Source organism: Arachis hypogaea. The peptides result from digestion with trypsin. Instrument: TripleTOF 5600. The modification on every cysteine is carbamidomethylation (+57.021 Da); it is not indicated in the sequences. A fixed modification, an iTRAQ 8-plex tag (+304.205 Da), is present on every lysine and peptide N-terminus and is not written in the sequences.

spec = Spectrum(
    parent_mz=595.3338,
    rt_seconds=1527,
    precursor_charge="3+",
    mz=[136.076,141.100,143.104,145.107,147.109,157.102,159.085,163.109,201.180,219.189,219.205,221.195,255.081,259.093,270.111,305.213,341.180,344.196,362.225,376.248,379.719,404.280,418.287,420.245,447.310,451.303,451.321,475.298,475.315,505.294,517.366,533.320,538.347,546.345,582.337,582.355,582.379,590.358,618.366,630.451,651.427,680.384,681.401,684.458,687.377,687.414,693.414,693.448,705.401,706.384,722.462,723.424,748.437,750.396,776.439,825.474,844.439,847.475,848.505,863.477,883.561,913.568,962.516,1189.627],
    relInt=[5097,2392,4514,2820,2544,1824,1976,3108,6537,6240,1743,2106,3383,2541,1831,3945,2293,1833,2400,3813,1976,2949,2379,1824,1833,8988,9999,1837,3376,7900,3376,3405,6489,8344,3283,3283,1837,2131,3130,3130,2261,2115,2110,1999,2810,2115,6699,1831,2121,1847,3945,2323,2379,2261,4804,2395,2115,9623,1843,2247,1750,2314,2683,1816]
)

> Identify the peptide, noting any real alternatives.
1. AEISAALNQMK (0.99)

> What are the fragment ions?
451.321 → y1
847.475 → b6
505.294 → b2
776.439 → b5
305.213 → intact tag
376.248 → b1
582.355 → y2
618.366 → b3
705.401 → b4

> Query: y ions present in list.
y1 and y2.

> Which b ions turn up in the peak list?
b1, b2, b3, b4, b5 and b6.